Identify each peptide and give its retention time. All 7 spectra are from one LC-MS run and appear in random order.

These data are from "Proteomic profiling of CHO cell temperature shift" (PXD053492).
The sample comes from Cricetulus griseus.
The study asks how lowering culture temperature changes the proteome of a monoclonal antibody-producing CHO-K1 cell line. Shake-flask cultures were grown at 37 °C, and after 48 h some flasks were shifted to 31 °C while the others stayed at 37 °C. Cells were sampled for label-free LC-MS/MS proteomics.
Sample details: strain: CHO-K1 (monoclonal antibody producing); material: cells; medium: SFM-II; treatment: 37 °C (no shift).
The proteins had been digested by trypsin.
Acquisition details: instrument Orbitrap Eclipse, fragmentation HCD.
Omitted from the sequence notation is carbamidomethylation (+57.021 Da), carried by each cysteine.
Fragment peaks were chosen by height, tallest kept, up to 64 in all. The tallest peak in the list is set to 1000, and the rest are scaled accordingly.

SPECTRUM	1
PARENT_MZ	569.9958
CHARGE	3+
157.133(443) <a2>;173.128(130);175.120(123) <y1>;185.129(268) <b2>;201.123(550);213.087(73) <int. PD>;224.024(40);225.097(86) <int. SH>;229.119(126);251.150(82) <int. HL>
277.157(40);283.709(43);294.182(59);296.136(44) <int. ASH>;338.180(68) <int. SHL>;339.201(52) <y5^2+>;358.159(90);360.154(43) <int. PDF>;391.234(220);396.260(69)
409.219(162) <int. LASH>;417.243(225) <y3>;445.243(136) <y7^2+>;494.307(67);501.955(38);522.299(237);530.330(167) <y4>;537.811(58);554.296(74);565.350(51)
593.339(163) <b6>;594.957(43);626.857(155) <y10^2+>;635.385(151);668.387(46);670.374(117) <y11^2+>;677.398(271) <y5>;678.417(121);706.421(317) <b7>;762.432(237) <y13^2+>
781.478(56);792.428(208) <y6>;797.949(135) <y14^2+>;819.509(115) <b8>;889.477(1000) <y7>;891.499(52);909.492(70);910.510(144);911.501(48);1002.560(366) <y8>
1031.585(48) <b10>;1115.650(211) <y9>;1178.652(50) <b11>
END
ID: LALASHLLPDFLLER
Estimated confidence: 0.99
Retention time: 114.8 min

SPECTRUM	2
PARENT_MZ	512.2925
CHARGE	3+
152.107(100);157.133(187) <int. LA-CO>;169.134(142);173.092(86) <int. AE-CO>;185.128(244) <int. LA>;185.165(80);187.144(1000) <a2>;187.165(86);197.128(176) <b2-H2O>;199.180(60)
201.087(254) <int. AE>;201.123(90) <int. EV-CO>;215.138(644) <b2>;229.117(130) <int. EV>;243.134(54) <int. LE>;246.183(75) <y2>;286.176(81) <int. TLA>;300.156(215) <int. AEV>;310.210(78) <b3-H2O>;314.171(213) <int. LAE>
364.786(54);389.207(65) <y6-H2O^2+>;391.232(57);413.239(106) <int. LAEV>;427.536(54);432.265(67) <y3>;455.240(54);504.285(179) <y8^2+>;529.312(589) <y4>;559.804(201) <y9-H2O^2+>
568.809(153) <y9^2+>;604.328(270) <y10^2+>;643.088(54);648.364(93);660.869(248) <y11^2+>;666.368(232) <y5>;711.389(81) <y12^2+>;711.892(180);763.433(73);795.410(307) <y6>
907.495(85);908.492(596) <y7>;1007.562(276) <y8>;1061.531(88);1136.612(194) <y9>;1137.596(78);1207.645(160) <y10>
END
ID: LTLAEVLEHPWVK
Estimated confidence: 0.99
Retention time: 108.5 min

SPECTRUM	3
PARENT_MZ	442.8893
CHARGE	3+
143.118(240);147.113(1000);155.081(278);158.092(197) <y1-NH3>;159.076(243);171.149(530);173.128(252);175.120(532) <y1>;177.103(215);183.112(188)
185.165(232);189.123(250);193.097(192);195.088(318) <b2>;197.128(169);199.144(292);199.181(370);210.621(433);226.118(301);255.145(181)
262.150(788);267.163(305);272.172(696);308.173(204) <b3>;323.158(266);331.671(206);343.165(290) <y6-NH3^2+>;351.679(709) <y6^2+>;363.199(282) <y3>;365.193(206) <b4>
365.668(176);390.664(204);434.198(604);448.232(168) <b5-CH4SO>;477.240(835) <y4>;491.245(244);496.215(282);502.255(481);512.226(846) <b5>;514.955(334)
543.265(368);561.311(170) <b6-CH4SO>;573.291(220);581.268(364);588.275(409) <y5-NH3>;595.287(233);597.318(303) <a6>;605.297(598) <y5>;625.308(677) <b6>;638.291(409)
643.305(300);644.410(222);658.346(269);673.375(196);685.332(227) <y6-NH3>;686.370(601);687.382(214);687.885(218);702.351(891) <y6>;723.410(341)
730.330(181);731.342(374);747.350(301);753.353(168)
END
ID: GHLGM[Oxidation]LPQNSTR
Estimated confidence: 0.99
Retention time: 39.1 min

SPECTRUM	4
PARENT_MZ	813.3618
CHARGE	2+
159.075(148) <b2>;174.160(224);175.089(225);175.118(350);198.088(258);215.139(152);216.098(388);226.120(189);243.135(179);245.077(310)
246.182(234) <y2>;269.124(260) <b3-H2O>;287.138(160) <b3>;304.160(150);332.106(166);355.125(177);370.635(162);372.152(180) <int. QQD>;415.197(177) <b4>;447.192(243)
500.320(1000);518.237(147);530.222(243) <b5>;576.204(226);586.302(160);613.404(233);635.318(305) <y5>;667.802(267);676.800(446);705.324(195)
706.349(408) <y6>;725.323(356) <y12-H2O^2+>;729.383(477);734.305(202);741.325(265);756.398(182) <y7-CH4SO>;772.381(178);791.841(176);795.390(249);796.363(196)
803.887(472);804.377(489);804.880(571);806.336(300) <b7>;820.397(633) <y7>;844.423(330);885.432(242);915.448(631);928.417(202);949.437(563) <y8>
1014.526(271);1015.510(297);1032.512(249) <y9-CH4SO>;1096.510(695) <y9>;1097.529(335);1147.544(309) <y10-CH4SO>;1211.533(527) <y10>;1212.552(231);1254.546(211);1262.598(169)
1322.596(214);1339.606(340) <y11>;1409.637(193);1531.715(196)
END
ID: ASQQDFENAM[Oxidation]NQVK
Estimated confidence: 0.99
Retention time: 67.1 min

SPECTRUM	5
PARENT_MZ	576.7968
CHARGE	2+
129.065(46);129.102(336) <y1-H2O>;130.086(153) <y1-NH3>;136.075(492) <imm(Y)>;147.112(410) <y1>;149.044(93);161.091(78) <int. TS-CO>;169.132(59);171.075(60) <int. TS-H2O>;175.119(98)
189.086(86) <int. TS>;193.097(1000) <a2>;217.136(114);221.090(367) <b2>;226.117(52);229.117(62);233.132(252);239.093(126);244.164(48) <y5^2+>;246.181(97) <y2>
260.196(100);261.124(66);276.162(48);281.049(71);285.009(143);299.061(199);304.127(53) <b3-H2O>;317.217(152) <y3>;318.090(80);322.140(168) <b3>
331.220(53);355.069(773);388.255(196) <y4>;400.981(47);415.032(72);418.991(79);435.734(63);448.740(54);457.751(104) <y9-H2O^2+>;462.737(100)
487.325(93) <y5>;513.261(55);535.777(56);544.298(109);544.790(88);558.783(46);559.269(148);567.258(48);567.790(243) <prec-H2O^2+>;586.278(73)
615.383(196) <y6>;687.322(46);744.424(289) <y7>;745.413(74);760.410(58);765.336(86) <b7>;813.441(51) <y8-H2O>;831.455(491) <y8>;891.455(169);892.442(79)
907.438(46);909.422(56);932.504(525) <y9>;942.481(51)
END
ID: GYTSEQVAAVK
Estimated confidence: 0.99
Retention time: 40.1 min

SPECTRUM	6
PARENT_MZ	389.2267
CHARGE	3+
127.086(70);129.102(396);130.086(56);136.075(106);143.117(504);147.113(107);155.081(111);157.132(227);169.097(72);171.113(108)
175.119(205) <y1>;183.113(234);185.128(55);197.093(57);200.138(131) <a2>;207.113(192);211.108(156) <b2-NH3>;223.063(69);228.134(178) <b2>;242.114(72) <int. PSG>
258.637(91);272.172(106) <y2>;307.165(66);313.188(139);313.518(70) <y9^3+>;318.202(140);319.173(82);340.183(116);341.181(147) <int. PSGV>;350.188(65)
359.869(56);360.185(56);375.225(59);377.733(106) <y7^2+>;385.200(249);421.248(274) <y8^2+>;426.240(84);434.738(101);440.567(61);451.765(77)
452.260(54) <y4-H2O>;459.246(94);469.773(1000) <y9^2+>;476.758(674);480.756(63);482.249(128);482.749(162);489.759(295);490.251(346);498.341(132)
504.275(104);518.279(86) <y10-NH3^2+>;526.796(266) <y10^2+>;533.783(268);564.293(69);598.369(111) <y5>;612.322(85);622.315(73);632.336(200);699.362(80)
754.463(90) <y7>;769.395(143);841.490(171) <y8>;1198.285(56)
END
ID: INPSGVKPTPR
Estimated confidence: 0.99
Retention time: 26.6 min

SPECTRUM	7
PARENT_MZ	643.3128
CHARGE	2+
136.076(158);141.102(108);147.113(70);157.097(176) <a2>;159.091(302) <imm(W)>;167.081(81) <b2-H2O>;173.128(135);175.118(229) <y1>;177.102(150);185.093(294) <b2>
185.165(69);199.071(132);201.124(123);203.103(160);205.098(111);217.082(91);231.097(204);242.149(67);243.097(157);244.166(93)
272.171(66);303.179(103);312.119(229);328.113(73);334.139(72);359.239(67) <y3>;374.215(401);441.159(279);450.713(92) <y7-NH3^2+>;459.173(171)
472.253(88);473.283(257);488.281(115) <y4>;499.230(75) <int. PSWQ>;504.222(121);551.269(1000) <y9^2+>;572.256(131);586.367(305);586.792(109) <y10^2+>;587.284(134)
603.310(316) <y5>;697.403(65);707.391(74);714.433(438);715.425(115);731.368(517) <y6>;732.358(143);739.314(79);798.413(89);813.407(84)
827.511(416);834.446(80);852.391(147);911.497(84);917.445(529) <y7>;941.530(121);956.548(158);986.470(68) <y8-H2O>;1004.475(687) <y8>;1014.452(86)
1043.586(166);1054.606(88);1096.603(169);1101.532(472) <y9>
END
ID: [Acetyl]-AAPSWQDELAR
Estimated confidence: 0.99
Retention time: 94.0 min